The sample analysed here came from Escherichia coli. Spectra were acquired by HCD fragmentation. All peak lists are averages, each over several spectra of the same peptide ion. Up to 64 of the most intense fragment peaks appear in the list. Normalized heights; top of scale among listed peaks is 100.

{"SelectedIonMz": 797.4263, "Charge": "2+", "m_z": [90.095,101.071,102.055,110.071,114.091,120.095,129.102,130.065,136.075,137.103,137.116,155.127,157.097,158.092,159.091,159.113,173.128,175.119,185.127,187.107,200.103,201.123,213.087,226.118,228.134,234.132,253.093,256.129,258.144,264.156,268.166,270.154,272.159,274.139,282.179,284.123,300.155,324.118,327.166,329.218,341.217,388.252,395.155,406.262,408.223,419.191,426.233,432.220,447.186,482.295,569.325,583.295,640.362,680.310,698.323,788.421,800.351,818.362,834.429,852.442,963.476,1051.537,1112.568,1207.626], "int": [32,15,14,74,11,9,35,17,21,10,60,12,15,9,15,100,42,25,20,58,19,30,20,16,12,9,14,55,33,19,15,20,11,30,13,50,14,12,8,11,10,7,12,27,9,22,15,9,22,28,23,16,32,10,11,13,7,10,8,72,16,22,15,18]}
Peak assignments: [(155.13, "y1 +K(+8.01)"), (270.15, "y2 +D"), (406.26, "y3 +K(+8.01)"), (569.33, "y4 +Y"), (640.36, "y5 +A"), (852.44, "y7 +PD"), (1051.54, "y9 +AQ"), (1207.63, "y11 +GV"), (187.11, "b2 +SV"), (274.14, "b3 +S"), (137.12, "y1-H2O"), (388.25, "y3-H2O"), (834.43, "y7-H2O"), (963.48, "y8-NH3"), (256.13, "b3-H2O"), (426.23, "b5-H2O"), (159.11, "a2"), (788.42, "prec-H2O++"), (228.13, "int. GVA"), (258.14, "int. SLG"), (284.12, "int. PDA"), (341.22, "int. LGVA"), (447.19, "int. PDAY"), (583.30, "int. PDAYK(+8.01)"), (698.32, "int. PDAYK(+8.01)D"), (101.07, "imm(Q)"), (136.08, "imm(Y)")]
Proposed peptide: SVSLGVAQPDAYK(+8.01)DK(+8.01) (prob. 99%)
Modified residues: a heavy SILAC label on K13 and a heavy SILAC label on K15
Monoisotopic mass: 1592.8381 Da
Share of listed intensity explained: 54%
Bonds covered: 10 of 14
Protein: Uncharacterized protein YggE (yggE, P0ADS6)
Species: Escherichia coli
Order not shown by the fragments: S1-V2, G5-V6, A7-Q8, P9-D10